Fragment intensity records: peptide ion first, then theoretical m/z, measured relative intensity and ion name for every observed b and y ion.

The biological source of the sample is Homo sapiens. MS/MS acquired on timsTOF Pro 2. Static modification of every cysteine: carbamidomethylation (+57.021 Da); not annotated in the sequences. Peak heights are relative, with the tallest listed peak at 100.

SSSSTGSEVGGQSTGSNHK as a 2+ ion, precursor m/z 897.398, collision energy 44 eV
  {542.268, 100} y5
  {1071.518, 31} y11
  {972.449, 24} y10
  {730.348, 23} y7
  {1064.449, 21} b12
  {915.428, 20} y9

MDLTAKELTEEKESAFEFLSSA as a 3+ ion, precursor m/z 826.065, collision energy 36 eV
  {1107.038, 100} b19++
  {1150.554, 93} b20++
  {976.961, 81} b17++
  {1050.496, 74} b18++
  {264.119, 61} y3
  {1261.598, 56} b11
  {360.159, 48} b3
  {672.820, 46} y12++
  {800.383, 46} y7
  {912.440, 36} b16++
  {1389.693, 35} b12
  {377.203, 35} y4
  {972.975, 33} y17++
  {653.314, 32} y6
  {608.298, 31} y11++
  {631.303, 28} b11++
  {1194.070, 27} b21++
  {660.339, 25} b6
  {871.420, 23} y8
  {902.465, 23} b8
  {247.075, 21} b2
  {759.871, 21} b13++
  {532.244, 20} b5
  {695.350, 20} b12++
  {803.387, 19} b14++
  {524.271, 18} y5
  {461.206, 17} b4
  {1087.494, 17} y10
  {838.906, 14} b15++
  {789.381, 12} b7
  {1003.513, 11} b9
  {1132.555, 11} b10
  {1059.018, 10} y19++

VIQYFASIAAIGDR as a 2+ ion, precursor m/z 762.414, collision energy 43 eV
  {873.479, 100} y9
  {602.326, 70} y6
  {504.282, 69} b4
  {1020.547, 58} y10
  {347.167, 51} y3
  {460.251, 47} y4
  {1183.611, 46} y11
  {341.218, 39} b3
  {1064.578, 38} b10
  {802.442, 37} y8
  {809.419, 33} b7
  {651.350, 23} b5
  {715.410, 23} y7
  {993.540, 22} b9
  {531.289, 19} y5
  {722.387, 10} b6
  {1311.669, 10} y12